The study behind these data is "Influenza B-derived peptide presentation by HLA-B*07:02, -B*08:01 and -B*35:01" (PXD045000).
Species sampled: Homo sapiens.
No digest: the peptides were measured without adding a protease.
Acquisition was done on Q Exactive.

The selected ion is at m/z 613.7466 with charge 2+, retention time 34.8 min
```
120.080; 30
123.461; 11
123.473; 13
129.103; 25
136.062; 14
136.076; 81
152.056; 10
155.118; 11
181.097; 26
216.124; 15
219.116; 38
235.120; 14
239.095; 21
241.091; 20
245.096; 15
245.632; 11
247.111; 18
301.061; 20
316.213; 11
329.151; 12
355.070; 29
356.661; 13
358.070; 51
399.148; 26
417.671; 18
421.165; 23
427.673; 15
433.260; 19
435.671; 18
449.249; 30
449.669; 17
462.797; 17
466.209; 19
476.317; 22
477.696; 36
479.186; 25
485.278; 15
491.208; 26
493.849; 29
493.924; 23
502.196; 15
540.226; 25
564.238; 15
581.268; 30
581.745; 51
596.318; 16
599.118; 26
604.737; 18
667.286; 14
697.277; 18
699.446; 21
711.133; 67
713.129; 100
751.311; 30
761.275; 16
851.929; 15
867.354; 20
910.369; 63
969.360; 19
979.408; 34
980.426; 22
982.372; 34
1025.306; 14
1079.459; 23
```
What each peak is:
y2+ +YF 329.151
y3+ +H 466.209
y5+ +NS 667.286
y7+ +EA 867.354
y8+ +D 982.372
y9+ +P 1079.459
y9++ 540.226
b2+ +M[Oxidation]P 245.096
b7+ 761.275
b8++ +H 449.669
b2-CH4SO+ 181.097
b7-CH4SO+ 697.277
precursor-CH4SO++ 581.745
precursor-H2O++ 604.737
F immonium 120.080
Y immonium 136.076
Ranking: {"M[Oxidation]PDEANSHYF": "99%"}
Elemental formula: C53H71N13O19S; Theoretical neutral mass: 1225.4710 Da; Error: +6.2 ppm; Explained intensity: 26%; Bond coverage: 6 of 9